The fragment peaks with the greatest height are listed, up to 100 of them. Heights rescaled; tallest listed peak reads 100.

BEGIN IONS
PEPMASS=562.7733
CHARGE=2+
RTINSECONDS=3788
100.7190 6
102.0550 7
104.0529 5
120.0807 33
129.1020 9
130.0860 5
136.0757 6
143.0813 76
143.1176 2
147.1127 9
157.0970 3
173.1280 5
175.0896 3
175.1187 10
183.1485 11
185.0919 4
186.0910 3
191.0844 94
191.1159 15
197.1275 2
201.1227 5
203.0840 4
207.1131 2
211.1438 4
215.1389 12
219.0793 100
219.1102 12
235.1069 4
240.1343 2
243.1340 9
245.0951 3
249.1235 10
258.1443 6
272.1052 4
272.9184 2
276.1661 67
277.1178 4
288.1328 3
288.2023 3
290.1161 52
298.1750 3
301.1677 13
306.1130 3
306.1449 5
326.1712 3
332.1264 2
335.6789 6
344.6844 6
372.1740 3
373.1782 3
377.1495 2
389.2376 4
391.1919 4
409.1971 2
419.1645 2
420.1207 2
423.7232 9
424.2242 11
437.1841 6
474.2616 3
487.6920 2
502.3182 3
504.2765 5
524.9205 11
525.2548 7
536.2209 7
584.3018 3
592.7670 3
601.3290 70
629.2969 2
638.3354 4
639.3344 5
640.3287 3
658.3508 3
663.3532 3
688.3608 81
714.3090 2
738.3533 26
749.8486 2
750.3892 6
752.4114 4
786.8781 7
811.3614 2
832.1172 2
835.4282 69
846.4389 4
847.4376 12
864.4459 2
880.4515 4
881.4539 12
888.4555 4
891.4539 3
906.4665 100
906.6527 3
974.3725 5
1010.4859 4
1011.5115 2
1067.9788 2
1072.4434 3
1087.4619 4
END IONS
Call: SMAFSPIDTR, 0.99
Mods: none
Elemental formula: C48H77N13O16S
Precursor error: -1.0 ppm
Explained intensity: 67%
Bond coverage: 8 of 9
Protein: Uncharacterized protein (AXG93_3546s1160, A0A176WQF5)
Organism: Marchantia polymorpha
Order taken from the database: S1-M2
Fragment assignments: [(104.0529, "imm(M)"), (120.0807, "imm(F)"), (157.0970, "int SP-CO"), (175.0896, "int MA-CO"), (175.1187, "y1"), (183.1485, "int PI-CO"), (185.0919, "int SP"), (191.0844, "a2"), (191.1159, "int AF-CO"), (203.0840, "int MA"), (207.1131, "int FS-CO"), (211.1438, "int PI"), (219.0793, "b2"), (219.1102, "int AF"), (235.1069, "int FS"), (272.1052, "b3-H2O"), (276.1661, "y2"), (288.1328, "int AFS-H2O"), (290.1161, "b3"), (298.1750, "int SPI"), (301.1677, "y5++"), (306.1449, "int AFS"), (326.1712, "int PID"), (335.6789, "y6-H2O++"), (344.6844, "y6++"), (373.1782, "y3-H2O"), (391.1919, "y3"), (437.1841, "b4"), (504.2765, "y4"), (584.3018, "y5-NH3"), (601.3290, "y5"), (688.3608, "y6"), (835.4282, "y7"), (888.4555, "y8-H2O"), (906.4665, "y8")]

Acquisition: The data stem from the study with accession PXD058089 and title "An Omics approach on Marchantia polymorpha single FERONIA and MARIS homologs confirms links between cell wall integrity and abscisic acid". organism=Marchantia polymorpha. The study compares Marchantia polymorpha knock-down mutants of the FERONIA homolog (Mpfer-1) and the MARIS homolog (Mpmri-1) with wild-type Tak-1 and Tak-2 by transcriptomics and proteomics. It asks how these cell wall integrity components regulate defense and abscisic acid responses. Conditions of this sample: run type: fraction series; material: thallus with rhizoids; pooled conditions: Tak-1, Tak-2, Mpfer-1, Mpmri-1; extract: strong cation exchange fractionation; fraction: SCX fraction 7. Protease used: trypsin. The mass spectrometer used was Q Exactive Plus, with HCD as the fragmentation method.